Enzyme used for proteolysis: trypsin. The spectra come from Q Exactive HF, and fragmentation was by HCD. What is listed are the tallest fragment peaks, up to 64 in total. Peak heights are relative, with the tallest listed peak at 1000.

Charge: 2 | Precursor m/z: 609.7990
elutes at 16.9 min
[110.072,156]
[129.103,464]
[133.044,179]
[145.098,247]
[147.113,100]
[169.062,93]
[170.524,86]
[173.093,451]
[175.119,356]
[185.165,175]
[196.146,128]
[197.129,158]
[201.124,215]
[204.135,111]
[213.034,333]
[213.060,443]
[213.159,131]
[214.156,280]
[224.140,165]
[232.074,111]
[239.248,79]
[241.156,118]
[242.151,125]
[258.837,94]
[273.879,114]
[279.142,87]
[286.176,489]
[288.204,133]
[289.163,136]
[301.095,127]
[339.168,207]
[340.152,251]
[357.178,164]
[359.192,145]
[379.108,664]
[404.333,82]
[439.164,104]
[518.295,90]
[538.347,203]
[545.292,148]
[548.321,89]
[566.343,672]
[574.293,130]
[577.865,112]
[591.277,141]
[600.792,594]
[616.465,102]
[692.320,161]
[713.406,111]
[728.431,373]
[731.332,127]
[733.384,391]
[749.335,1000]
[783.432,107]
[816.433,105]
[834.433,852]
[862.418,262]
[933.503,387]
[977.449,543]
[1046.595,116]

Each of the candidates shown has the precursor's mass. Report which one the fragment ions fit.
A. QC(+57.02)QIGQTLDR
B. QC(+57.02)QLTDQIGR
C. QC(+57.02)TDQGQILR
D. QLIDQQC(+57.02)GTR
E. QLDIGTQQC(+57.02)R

Option E: QLDIGTQQC(+57.02)R.

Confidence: confident
Fragment matches: y6 = 749.335 | p-H2O^2+ = 600.792 | y8 = 977.449 | y1 = 175.119 | a2 = 214.156 | y7 = 862.418 | b3-NH3 = 340.152 | b3-H2O = 339.168 | immonium C(cam) = 133.044 | b2-H2O = 224.140 | b3 = 357.178 | y5 = 692.320 | y4 = 591.277 | y6-H2O = 731.332 | b2 = 242.151